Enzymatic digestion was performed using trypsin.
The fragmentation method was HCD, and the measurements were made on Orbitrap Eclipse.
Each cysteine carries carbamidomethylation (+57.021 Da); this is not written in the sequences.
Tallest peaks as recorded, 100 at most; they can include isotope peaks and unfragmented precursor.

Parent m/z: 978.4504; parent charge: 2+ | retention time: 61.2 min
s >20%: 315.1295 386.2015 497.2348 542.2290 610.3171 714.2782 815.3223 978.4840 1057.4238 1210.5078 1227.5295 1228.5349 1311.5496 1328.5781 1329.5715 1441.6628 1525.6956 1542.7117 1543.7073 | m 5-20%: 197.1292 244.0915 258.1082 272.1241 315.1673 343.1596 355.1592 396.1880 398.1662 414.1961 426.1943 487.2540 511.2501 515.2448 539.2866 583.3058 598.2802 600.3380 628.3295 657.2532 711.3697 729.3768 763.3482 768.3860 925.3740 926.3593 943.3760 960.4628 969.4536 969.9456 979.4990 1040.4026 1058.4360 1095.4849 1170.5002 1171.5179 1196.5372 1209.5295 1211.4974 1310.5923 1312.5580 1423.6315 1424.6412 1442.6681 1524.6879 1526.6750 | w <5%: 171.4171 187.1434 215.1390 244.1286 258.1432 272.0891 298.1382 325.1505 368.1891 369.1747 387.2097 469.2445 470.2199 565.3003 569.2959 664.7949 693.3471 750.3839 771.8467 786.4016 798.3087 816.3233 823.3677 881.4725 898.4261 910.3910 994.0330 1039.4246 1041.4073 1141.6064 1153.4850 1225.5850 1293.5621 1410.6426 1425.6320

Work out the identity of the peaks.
{"187.1434": "int. TL-CO", "197.1292": "int. TL-H2O", "215.1390": "int. TL", "244.0915": "y2-NH3+", "258.1082": "b3+", "258.1432": "int. GVT", "272.1241": "int. DGV", "315.1295": "b4+", "343.1596": "int. ADGV", "386.2015": "a5+", "396.1880": "b5-H2O+", "414.1961": "b5+", "497.2348": "b6-H2O+", "515.2448": "b6+", "542.2290": "y5+", "600.3380": "a7+", "610.3171": "b7-H2O+", "628.3295": "b7+", "657.2532": "y6+", "664.7949": "y13++", "711.3697": "b8-H2O+", "714.2782": "y7+", "729.3768": "b8+", "763.3482": "y15-NH3++", "768.3860": "b9-H2O+", "771.8467": "y15++", "786.4016": "b9+", "798.3087": "y8-NH3+", "815.3223": "y8+", "816.3233": "y8+ 13C", "881.4725": "b10-H2O+", "925.3740": "y9-H2O+", "926.3593": "y9-NH3+", "943.3760": "y9+", "969.4536": "p-H2O++", "1039.4246": "y10-H2O+", "1040.4026": "y10-NH3+", "1041.4073": "y10-NH3+ 13C", "1057.4238": "y10+", "1058.4360": "y10+ 13C", "1153.4850": "y11-NH3+", "1170.5002": "y11+", "1209.5295": "y12-H2O+", "1210.5078": "y12-NH3+", "1225.5850": "b13-NH3+", "1227.5295": "y12+", "1228.5349": "y12+ 13C", "1311.5496": "y13-NH3+", "1312.5580": "y13-NH3+ 13C", "1328.5781": "y13+", "1329.5715": "y13+ 13C", "1423.6315": "y14-H2O+", "1424.6412": "y14-NH3+", "1441.6628": "y14+", "1442.6681": "y14+ 13C", "1524.6879": "y15-H2O+", "1525.6956": "y15-NH3+", "1542.7117": "y15+", "1543.7073": "y15+ 13C"}

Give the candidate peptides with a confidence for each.
AADGVTLTGINQTGDHSGQN (very high)

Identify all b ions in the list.
b3, b4, b5, b6, b7, b8 and b9.

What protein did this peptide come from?
Protein kinase C and casein kinase substrate in neurons 2 (Pacsin2, A0A8C2MPA4), residues 320 to 339 (other genes whose proteins hold it: 1).

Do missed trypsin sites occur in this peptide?
None.

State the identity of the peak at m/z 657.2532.
That's y6+ at m/z 657.2532, in other words the last 6 residues (DHSGQN), charge 1+.